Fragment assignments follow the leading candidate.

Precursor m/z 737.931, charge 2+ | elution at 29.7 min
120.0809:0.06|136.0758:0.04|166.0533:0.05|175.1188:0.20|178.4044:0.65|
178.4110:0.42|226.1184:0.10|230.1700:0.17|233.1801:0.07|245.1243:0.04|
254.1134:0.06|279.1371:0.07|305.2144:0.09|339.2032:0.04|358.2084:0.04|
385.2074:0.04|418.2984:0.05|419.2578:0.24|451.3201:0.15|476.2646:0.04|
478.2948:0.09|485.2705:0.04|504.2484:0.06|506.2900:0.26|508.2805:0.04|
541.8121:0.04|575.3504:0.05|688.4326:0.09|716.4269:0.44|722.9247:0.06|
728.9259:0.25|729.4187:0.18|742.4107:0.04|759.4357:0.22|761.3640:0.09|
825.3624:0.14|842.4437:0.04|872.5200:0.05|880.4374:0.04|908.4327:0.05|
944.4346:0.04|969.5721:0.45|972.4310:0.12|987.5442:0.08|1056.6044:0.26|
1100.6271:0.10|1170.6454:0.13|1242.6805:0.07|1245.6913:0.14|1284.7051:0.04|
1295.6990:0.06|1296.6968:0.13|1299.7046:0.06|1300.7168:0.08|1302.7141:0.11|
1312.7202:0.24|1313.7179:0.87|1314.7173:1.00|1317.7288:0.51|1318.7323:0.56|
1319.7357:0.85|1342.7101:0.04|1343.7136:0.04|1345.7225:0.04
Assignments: 175.1188 -> y1, 575.3504 -> y5, 759.4357 -> y7, 872.5200 -> y8, 969.5721 -> y9, 1056.6044 -> y10, 419.2578 -> b1, 506.2900 -> b2, 716.4269 -> b4, 987.5442 -> b7, 1100.6271 -> b8, 245.1243 -> y2-NH3, 358.2084 -> y3-NH3, 742.4107 -> y7-NH3, 478.2948 -> a2, 688.4326 -> a4, 728.9259 -> precursor-H2O++, 729.4187 -> precursor-NH3++, 385.2074 -> internal LPSS, 305.2144 -> cleaved tag
Match: [TMTpro]-NSPLPSSIISR - firm
Molecular formula: C58[13C]7H112N16[15N]2O20 | Theoretical neutral mass: 1473.8476 Da | Explained intensity: 29% | Backbone bonds with an ion: 8 of 10 | Source protein: Fanconi anemia group J protein (BRIP1, Q9BX63) | Position in protein: 955-965 | Taxon: Homo sapiens

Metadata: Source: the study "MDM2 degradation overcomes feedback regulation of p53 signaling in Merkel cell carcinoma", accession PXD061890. The biological source of the sample is Homo sapiens. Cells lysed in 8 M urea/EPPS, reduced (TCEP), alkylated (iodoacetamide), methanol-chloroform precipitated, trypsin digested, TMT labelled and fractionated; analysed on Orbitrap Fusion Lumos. Protease for the digest: trypsin. The mass spectrometer used was Orbitrap Fusion Lumos, with HCD as the fragmentation method.